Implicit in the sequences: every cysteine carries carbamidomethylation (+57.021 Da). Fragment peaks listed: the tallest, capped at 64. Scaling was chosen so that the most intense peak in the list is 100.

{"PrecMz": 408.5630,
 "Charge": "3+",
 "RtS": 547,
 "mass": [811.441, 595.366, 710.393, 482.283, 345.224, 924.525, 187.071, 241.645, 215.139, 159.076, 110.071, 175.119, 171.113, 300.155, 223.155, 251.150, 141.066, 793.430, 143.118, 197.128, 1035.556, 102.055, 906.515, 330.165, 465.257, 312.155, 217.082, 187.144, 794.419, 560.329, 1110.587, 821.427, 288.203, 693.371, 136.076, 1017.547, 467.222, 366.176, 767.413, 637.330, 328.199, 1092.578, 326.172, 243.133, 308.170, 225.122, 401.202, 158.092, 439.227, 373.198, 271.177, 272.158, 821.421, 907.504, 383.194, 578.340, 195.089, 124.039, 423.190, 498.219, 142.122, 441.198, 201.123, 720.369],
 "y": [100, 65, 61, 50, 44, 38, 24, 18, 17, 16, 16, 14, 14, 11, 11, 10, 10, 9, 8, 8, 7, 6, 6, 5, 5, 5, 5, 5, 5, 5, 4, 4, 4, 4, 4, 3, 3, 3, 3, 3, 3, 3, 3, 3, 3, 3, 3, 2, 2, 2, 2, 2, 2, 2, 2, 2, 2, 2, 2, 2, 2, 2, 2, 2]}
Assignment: LGELTDLHGLR (very high, 99%)
Mods: none
Elemental formula: C53H90N16O17
Mass error: +0.2 ppm
Interpreted peaks: 175.119 = y1; 288.203 = y2; 345.224 = y3; 482.283 = y4; 241.645 = y4++; 595.366 = y5; 710.393 = y6; 811.441 = y7; 924.525 = y8; 1110.587 = y10; 171.113 = b2; 300.155 = b3; 158.092 = y1-NH3; 271.177 = y2-NH3; 328.199 = y3-NH3; 465.257 = y4-NH3; 578.340 = y5-NH3; 693.371 = y6-NH3; 793.430 = y7-H2O; 794.419 = y7-NH3; 906.515 = y8-H2O; 907.504 = y8-NH3; 1035.556 = y9-H2O; 1092.578 = y10-H2O; 143.118 = a2; 272.158 = a3; 159.076 = int(GE-CO); 187.071 = int(GE); 187.144 = int(LT-CO); 195.089 = int(HG); 197.128 = int(LT-H2O); 215.139 = int(LT); 217.082 = int(TD); 223.155 = int(LH-CO); 225.122 = int(EL-H2O); 243.133 = int(EL); 251.150 = int(LH); 308.170 = int(LHG); 312.155 = int(LTD-H2O); 330.165 = int(LTD); 366.176 = int(DLH); 401.202 = int(GELT); 467.222 = int(TDLH); 102.055 = E immonium; 110.071 = H immonium

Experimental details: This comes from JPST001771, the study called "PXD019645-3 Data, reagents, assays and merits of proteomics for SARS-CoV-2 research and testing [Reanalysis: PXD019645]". Conditions of this sample: material: cells. Proteins were digested with trypsin. Instrument for these spectra: Orbitrap Fusion Lumos.